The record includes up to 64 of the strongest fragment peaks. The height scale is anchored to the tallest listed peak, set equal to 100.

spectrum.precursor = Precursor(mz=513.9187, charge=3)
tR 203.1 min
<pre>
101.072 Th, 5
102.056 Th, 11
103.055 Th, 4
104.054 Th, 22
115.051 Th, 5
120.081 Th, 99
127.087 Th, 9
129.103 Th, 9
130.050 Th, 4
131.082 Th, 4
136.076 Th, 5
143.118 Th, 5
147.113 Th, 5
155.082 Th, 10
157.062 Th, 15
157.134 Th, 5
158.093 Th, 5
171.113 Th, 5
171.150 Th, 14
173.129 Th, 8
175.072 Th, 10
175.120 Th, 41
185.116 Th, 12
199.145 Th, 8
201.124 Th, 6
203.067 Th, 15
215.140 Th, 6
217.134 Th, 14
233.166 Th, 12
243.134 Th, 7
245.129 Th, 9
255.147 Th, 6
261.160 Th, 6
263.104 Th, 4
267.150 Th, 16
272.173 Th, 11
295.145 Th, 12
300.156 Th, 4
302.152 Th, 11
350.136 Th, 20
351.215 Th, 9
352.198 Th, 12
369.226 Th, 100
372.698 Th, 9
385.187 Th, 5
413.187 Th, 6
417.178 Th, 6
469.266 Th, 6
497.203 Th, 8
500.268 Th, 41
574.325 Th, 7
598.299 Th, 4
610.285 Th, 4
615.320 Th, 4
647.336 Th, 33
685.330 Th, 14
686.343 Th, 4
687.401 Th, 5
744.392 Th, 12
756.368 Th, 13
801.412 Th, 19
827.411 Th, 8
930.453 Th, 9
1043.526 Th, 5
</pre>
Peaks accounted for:
* 175.120 = y1
* 272.173 = y2
* 369.226 = y3
* 185.116 = y3 2+
* 500.268 = y4
* 647.336 = y5
* 744.392 = y6
* 372.698 = y6 2+
* 801.412 = y7
* 930.453 = y8
* 203.067 = b2
* 350.136 = b3
* 497.203 = b4
* 610.285 = b5
* 158.093 = y1-NH3
* 255.147 = y2-NH3
* 351.215 = y3-H2O
* 352.198 = y3-NH3
* 175.072 = a2
* 127.087 = int. GP-CO
* 155.082 = int. GP
* 215.140 = int. LE-CO
* 217.134 = int. PF-CO
* 233.166 = int. FL-CO
* 243.134 = int. LE
* 245.129 = int. PF
* 261.160 = int. FL
* 263.104 = int. DF
* 267.150 = int. FF-CO
* 295.145 = int. FF
* 300.156 = int. LEG
* 302.152 = int. GPF
* 102.056 = imm(E)
* 104.054 = imm(M)
* 120.081 = imm(F)
Possible peptides:
- SDFFLEGPFMPPR - 99%
Monoisotopic mass: 1538.7228 Da
Precursor mass error: +7.4 ppm
Share of listed intensity explained: 77%
Backbone bonds with an ion: 11 of 12
Protein match: Eukaryotic translation initiation factor 4 gamma 2 (EIF4G2, P78344)
Residues: 348-360
Neutral mass: 1538.734 Da

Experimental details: The specimen is from Homo sapiens. Conditions of this sample: material: colorectal tissue, microdissected cells (FFPE); clinical group: cancer. Proteins were cut into peptides with trypsin. The method of fragmentation was HCD.